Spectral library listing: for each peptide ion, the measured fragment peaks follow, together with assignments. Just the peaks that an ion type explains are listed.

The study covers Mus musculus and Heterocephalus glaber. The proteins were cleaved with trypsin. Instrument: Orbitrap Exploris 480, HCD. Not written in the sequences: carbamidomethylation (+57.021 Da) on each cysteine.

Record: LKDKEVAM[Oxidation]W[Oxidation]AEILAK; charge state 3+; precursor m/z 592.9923
```
mz:129.102 relInt:100 id:y1-H2O
mz:159.092 relInt:64 id:imm. W
mz:644.398 relInt:25 id:y6
mz:218.149 relInt:24 id:y2
mz:846.477 relInt:21 id:y7
mz:147.113 relInt:17 id:y1
mz:573.362 relInt:16 id:y5
mz:331.234 relInt:14 id:y3
mz:130.087 relInt:12 id:y1-NH3
mz:784.455 relInt:10 id:b7
mz:832.445 relInt:9 id:y14^2+
mz:444.318 relInt:9 id:y4
mz:768.402 relInt:8 id:y13^2+
mz:242.188 relInt:8 id:b2
mz:993.517 relInt:7 id:y8
```
Match confidence: 0.90

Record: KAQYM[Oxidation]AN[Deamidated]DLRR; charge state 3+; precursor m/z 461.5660
```
mz:595.800 relInt:100 id:y10-CH4SO^2+
mz:222.656 relInt:53 id:y3^2+
mz:627.800 relInt:27 id:y10^2+
mz:496.253 relInt:26 id:y8-CH4SO^2+
mz:440.234 relInt:24 id:prec-CH4SO^3+
mz:592.279 relInt:20 id:y9^2+
mz:280.170 relInt:17 id:y4^2+
mz:175.119 relInt:17 id:y1
mz:455.894 relInt:11 id:prec-NH3^3+
mz:444.306 relInt:9 id:y3
mz:583.773 relInt:7 id:y9-NH3^2+
mz:559.331 relInt:7 id:y4
mz:373.200 relInt:7 id:y6^2+
mz:446.720 relInt:6 id:y7^2+
mz:136.076 relInt:6 id:imm. Y
mz:618.802 relInt:6 id:y10-H2O^2+
mz:528.253 relInt:5 id:y8^2+
mz:583.277 relInt:5 id:y9-H2O^2+
mz:728.370 relInt:5 id:y6-NH3
mz:112.087 relInt:5 id:imm. R-NH3
mz:328.196 relInt:5 id:b3
mz:657.338 relInt:4 id:y5-NH3
```
Match confidence: 0.99